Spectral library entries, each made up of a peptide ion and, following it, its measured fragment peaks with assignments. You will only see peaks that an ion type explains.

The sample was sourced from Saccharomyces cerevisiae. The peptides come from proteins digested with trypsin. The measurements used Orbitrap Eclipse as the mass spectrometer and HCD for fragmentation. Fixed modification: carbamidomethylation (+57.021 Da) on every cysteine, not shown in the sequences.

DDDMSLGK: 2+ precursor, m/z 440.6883
- 203.06 ... 318 a2
- 204.13 ... 710 y2
- 231.06 ... 502 b2
- 317.22 ... 356 y3
- 346.09 ... 272 b3
- 404.25 ... 924 y4
- 535.29 ... 860 y5
- 650.32 ... 999 y6
- 765.33 ... 221 y7
Certainty: very high

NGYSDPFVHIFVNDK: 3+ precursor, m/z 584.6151
- 172.07 ... 187 b2
- 217.13 ... 122 internal PF-28
- 245.13 ... 116 internal PF
- 262.14 ... 66 y2
- 318.11 ... 74 b3-17
- 335.13 ... 228 b3
- 344.20 ... 67 internal PFV
- 376.18 ... 105 y3
- 405.14 ... 77 b4-17
- 436.73 ... 125 y7^2
- 481.25 ... 67 internal PFVH
- 608.33 ... 999 y10^2
- 622.32 ... 226 y5
- 657.33 ... 61 y11-17^2
- 665.84 ... 112 y11^2
- 709.36 ... 337 y12^2
- 735.40 ... 208 y6
- 790.89 ... 149 y13^2
- 872.46 ... 493 y7
- 971.53 ... 134 y8
- 1215.65 ... 125 y10
Certainty: very high